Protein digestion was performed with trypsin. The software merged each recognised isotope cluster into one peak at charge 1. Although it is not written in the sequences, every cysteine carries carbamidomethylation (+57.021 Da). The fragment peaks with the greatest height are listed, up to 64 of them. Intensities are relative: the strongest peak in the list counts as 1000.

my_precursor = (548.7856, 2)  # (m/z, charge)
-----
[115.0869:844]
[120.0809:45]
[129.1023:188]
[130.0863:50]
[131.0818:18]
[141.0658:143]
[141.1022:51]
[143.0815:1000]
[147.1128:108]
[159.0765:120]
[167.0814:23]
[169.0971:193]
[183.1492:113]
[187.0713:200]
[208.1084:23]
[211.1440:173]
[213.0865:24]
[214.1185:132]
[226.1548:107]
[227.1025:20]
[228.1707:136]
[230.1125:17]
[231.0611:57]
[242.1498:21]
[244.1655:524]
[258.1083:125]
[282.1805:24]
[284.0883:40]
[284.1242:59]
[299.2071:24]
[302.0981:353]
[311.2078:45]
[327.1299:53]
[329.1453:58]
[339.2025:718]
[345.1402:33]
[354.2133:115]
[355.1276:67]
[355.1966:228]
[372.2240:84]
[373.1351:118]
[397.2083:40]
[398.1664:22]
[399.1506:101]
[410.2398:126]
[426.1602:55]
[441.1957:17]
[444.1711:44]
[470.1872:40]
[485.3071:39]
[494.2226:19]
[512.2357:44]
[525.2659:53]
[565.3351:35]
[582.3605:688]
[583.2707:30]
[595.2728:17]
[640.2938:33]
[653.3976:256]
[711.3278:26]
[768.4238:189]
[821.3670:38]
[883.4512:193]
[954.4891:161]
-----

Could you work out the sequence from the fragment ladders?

For the precursor at m/z 548.7856 in charge state 2+, the neutral mass is 1095.557 Da.

Reading the y ions from the C-terminus, with water plus a proton (19.018) as the start:
y1 147.1128: +128.0950 = K
y2 244.1655: +97.0527 = P
y3 372.2240: +128.0585 = Q
y4 485.3071: +113.0831 = L/I
y5 582.3605: +97.0534 = P
y6 653.3976: +71.0371 = A
y7 768.4238: +115.0262 = D
y8 883.4512: +115.0274 = D
y9 954.4891: +71.0379 = A
From the final y ion to the full peptide (MH+): 142.07 = maybe A + A

The b series goes from the N-terminus, and its starting value is a proton (1.007):
b2 143.0815: +142.0742 = maybe A + A
b3 214.1185: +71.0370 = A
b4 329.1453: +115.0268 = D
b5 444.1711: +115.0258 = D

So far the sequence reads (142.0742 Da)ADDAPLQPK, with masses in place of the unread parts. L is written for L/I.

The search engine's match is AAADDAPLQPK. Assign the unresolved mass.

Gap 142.0742 -> AA (142.074)
Its calculated mass is 1095.556 Da, and the precursor gives 1095.557.

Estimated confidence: 0.99
Peak assignments:
a2	115.0869
y1-H2O	129.1023
y1-NH3	130.0863
int(AP-CO)	141.1022
b2	143.0815
y1	147.1128
int(AD-CO)	159.0765
int(AP)	169.0971
int(PL-CO)	183.1492
int(AD)	187.0713
int(PL)	211.1440
b3	214.1185
y2-H2O	226.1548
int(DD)	231.0611
int(LQ)	242.1498
y2	244.1655
int(AAD)	258.1083
int(APL)	282.1805
int(DAP)	284.1242
int(ADD)	302.0981
b4	329.1453
int(PLQ)	339.2025
y3-H2O	354.2133
y3-NH3	355.1966
y3	372.2240
int(AADD)	373.1351
int(DAPL)	397.2083
int(DDAP)	399.1506
int(APLQ)	410.2398
b5-H2O	426.1602
b5	444.1711
y4	485.3071
y5-NH3	565.3351
y5	582.3605
y6	653.3976
y7	768.4238
y8	883.4512
y9	954.4891